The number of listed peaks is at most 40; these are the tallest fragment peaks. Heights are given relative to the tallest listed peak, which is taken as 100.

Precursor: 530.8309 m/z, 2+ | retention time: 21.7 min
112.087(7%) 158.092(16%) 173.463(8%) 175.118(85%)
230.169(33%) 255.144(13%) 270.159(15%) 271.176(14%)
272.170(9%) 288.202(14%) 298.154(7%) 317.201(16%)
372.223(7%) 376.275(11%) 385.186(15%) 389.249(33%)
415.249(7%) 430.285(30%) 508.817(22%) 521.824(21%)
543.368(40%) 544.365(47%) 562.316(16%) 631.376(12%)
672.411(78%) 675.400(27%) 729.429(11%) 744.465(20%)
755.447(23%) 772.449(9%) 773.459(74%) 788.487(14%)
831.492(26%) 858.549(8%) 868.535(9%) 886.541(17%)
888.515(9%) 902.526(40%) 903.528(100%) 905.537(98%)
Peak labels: 175.118 is y(1) +R | 288.202 is y(2) +L | 389.249 is y(3) +T | 631.376 is y(5) +IE | 744.465 is y(6) +L | 317.201 is b(1) +[TMT6plex]-S | 430.285 is b(2) +L | 543.368 is b(3) +I | 672.411 is b(4) +E | 773.459 is b(5) +T | 886.541 is b(6) +L | 158.092 is y(1)-NH3 | 271.176 is y(2)-NH3 | 372.223 is y(3)-NH3 | 755.447 is b(5)-H2O | 868.535 is b(6)-H2O | 858.549 is a(6) | 521.824 is p-H2O^2+ | 112.087 is R-NH3 immonium | 230.169 is intact tag
Peptide call: [TMT6plex]-SLIETLR
Chance of being right: 99%
Calculated monoisotopic mass: 1059.6491 Da; Intensity explained: 53%; Cleavages seen: 6 of 6; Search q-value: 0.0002; Protein match: 5-demethoxyubiquinone hydroxylase, mitochondrial (COQ7, G0S9I3); Position in protein: 209-215; Species: Chaetomium thermophilum; Precursor neutral mass: 1059.647 Da

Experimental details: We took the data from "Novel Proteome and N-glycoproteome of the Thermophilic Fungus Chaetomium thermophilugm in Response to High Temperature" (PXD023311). Sample organism: Thermochaetoides thermophila. Recorded for this sample: strain: CGMCC 3.17990; material: mycelium; medium: CCM medium; time: 3 days growth; temperature: 30, 50 and 55 °C mixed in one TMT set; fraction: 14. Proteolysis: trypsin. The measurements used Q Exactive Plus as the mass spectrometer and HCD for fragmentation.